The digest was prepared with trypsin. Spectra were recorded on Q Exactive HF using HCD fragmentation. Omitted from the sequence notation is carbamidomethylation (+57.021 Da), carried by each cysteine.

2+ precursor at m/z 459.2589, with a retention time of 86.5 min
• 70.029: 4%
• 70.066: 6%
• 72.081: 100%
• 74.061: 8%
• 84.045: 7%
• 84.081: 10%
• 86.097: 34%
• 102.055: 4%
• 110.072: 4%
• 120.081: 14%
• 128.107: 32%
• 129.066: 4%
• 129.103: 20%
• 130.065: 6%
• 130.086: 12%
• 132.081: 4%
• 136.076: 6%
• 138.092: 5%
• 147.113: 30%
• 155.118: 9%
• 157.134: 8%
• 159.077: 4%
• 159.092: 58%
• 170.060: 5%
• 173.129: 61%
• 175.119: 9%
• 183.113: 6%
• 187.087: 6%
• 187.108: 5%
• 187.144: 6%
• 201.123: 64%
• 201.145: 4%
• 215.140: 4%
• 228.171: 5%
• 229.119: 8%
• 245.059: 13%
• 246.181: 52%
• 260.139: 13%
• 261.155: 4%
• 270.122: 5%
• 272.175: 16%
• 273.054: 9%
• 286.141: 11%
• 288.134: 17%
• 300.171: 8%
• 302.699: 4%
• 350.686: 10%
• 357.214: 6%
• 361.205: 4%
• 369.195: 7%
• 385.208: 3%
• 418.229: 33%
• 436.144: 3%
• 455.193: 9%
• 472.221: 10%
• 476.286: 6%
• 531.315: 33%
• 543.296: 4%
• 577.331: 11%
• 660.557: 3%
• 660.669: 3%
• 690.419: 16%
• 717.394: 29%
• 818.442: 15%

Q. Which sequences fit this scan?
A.
#1 VTWLGDVK (prob. 0.99)

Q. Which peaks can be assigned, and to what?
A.
V immonium: 72.081
b2: 201.123
a2: 173.129
W immonium: 159.092
y2: 246.181
L/I immonium: 86.097
y5: 531.315
y4: 418.229
y1: 147.113
y6: 717.394
y1-H2O: 129.103
TW internal: 288.134
WL-CO internal: 272.175
y7: 818.442
TW-CO internal: 260.139
y1-NH3: 130.086
LGD internal: 286.141
K-NH3 immonium: 84.081
y6-NH3^2: 350.686
WLGD internal: 472.221
WL internal: 300.171
T immonium: 74.061
b3-H2O: 369.195
b2-H2O: 183.113
y2-H2O: 228.171
TW-H2O internal: 270.122
y3: 361.205
LGDV internal: 385.208

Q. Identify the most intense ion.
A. Assignment for m/z 72.081: V immonium, i.e. the immonium ion of valine.